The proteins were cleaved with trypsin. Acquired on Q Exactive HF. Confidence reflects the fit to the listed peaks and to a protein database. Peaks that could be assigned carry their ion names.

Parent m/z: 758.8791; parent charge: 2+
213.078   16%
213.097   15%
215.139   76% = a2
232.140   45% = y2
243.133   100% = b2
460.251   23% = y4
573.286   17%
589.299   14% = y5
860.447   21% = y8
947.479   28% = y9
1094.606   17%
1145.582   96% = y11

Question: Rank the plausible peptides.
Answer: LEEPTSGTIEIDGR
Confidence: very strong, 99%

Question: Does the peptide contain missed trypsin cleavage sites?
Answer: Zero.